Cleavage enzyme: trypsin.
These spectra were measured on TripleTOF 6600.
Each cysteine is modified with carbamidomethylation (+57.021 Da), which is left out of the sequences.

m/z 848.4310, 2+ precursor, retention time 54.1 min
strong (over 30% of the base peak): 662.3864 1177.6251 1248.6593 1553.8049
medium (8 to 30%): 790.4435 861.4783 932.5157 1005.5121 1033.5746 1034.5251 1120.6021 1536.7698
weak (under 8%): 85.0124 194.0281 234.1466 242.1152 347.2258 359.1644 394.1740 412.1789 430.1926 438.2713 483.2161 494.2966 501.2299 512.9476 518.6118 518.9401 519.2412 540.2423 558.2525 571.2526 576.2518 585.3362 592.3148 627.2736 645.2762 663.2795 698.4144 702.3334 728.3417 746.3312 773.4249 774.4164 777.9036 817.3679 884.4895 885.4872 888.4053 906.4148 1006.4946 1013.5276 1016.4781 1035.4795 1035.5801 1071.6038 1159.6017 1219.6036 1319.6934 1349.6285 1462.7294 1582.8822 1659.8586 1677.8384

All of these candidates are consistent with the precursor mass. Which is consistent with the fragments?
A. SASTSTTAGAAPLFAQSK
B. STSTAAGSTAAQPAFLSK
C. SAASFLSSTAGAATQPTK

STSTAAGSTAAQPAFLSK, option B. A count of matched b and y ions gives 6 for A, 17 for B and 1 for C.

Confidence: firm
Marked peaks: y2 at 234.1466 | y3 at 347.2258 | b5-H2O at 430.1926 | y4 at 494.2966 | b6-H2O at 501.2299 | b6 at 519.2412 | b7-H2O at 558.2525 | b7 at 576.2518 | b8-H2O at 645.2762 | y6 at 662.3864 | b9-H2O at 746.3312 | y7-NH3 at 773.4249 | y7 at 790.4435 | b10-H2O at 817.3679 | y8 at 861.4783 | b11-H2O at 888.4053 | b11 at 906.4148 | y9 at 932.5157 | b12-H2O at 1016.4781 | y10 at 1033.5746 | y11 at 1120.6021 | y12-H2O at 1159.6017 | y12 at 1177.6251 | y13 at 1248.6593 | y14 at 1319.6934 | b15 at 1349.6285 | b16 at 1462.7294